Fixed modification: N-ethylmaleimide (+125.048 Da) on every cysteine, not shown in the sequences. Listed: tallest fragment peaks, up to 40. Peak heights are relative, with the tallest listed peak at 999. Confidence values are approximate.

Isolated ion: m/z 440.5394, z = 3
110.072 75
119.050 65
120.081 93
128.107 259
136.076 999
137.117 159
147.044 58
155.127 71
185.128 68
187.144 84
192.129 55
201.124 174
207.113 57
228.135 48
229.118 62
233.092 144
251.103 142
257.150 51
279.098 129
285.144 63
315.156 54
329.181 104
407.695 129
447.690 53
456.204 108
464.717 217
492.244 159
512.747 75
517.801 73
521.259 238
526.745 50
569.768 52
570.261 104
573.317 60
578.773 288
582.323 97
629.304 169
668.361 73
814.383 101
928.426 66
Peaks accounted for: 185.13 y(1) +R(+10), 329.18 y(3) +GS, 492.24 y(4) +Y, 629.30 y(5) +H, 315.16 y(5)++, 814.38 y(7) +GQ, 407.70 y(7)++, 928.43 y(8) +N, 464.72 y(8)++, 521.26 y(9)++ +L, 578.77 y(10)++ +D, 279.10 b(2) +YD, 456.20 y(8)-NH3++, 512.75 y(9)-NH3++, 569.77 y(10)-H2O++, 570.26 y(10)-NH3++, 251.10 a(2), 201.12 int. DL-CO, 228.14 int. LN, 229.12 int. DL, 110.07 imm. H, 136.08 imm. Y
Top candidate: YDLNGQHYGSR(+10)
Confidence: almost certain
Modifications: a heavy SILAC label on R11; Chemical formula: C50[13C]6H80N14[15N]4O19; Monoisotopic mass: 1318.5930 Da; Error: +2.6 ppm; Bonds covered: 8 of 10; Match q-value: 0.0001; Order not fixed by the main ion series: G5-Q6, G9-S10

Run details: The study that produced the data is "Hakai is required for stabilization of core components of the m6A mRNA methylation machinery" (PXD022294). Sample from Drosophila melanogaster. Conditions of this sample: strain: S2R+; material: cells; silac mix: Hakai knockdown (heavy) vs lacZ control knockdown (light), forward. Protein cleavage by trypsin. Instrument: Q Exactive Plus; fragmentation: HCD.